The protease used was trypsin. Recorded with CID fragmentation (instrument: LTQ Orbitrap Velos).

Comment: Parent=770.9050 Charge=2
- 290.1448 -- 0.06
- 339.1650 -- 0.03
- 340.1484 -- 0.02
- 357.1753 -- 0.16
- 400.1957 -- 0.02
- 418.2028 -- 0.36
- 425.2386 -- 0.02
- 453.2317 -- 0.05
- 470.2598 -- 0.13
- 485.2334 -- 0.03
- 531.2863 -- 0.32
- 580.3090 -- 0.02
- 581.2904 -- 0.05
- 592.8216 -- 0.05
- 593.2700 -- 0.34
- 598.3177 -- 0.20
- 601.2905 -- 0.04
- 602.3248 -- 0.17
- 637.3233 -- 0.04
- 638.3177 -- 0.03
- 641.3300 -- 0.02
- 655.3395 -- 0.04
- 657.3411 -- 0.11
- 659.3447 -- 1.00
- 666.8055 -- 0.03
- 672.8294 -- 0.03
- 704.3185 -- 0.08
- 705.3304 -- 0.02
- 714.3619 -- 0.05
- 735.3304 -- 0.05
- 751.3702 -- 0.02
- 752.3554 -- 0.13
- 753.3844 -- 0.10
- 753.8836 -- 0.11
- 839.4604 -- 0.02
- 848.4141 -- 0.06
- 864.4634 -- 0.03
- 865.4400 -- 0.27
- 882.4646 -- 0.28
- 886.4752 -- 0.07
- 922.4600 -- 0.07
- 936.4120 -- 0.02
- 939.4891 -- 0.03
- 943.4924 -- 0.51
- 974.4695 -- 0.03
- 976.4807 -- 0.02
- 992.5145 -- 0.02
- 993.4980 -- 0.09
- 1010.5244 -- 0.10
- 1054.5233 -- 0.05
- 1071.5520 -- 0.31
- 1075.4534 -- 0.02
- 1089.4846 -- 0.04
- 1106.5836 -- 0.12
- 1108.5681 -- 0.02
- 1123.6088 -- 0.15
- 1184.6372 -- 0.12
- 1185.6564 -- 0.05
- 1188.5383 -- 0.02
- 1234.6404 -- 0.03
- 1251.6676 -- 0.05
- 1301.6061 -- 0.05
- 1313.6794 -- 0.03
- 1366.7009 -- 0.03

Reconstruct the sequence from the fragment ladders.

The neutral mass of the precursor (m/z 770.9050, 2+) is 1539.795 Da.

The y series is read from the C-terminus and starts from water plus a proton (19.018):
y2 290.1448: +271.1270 = possibly D + R
y3 418.2028: +128.0580 = Q
y4 531.2863: +113.0835 = L/I
y5 602.3248: +71.0385 = A
y6 659.3447: +57.0199 = G
y8 886.4752: +227.1305 = possibly A + R, or L/I + N, or Q + V
y9 943.4924: +57.0172 = G
y10 1071.5520: +128.0596 = Q
y11 1184.6372: +113.0852 = L/I
y12 1313.6794: +129.0422 = E
Delta (MH+ - last y): 227.12 = possibly A + R, or L/I + N, or Q + V

b series (read from the N-terminus; start 1.007, a proton):
b? 357.1753: +356.1680 = a gap of unknown composition
b? 470.2598: +113.0845 = L/I
b? 598.3177: +128.0579 = Q
b? 655.3395: +57.0218 = G
b? 882.4646: +227.1251 = possibly A + R, or L/I + N, or Q + V
b? 939.4891: +57.0245 = G
b? 1010.5244: +71.0353 = A
b? 1123.6088: +113.0844 = L/I
b? 1251.6676: +128.0588 = Q
b? 1366.7009: +115.0333 = D
MH+ - H2O - last b ion: 156.09 = R

These singly charged ions give only part of the sequence: <gap 227.12>ELQG<gap 227.1251>GALQDR. L is written for L/I.

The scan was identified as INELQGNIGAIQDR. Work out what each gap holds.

The gap of 227.12 is IN, calculated 227.127.
The gap of 227.1251 is NI, calculated 227.127.
Its calculated mass is 1539.801 Da, and the precursor gives 1539.795.

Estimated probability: 99%
Assigned peaks: y6 = 659.34, y9 = 943.49, y3 = 418.20, y4 = 531.29, y10 = 1071.55, b8 = 882.46, b8-NH3 = 865.44, b5 = 598.32, y5 = 602.32, b3 = 357.18, b11 = 1123.61, b4 = 470.26, b7-NH3 = 752.36, b11-NH3 = 1106.58, y11 = 1184.64, y12²⁺ = 657.34, b10 = 1010.52, b10-NH3 = 993.50, y8 = 886.48, b9-NH3 = 922.46, y2 = 290.14, b5-NH3 = 581.29, b12 = 1251.67, b4-NH3 = 453.23, y11²⁺ = 592.82, y13²⁺ = 714.36, y10-NH3 = 1054.52, b6 = 655.34, b6-H2O = 637.32, b13 = 1366.70, NELQ internal = 485.23, b8-H2O = 864.46, y12 = 1313.68, b6-NH3 = 638.32, b9 = 939.49, b3-H2O = 339.17, b12-NH3 = 1234.64, y3-H2O = 400.20, b5-H2O = 580.31, b7-H2O = 751.37, y6-H2O = 641.33, b3-NH3 = 340.15, b10-H2O = 992.51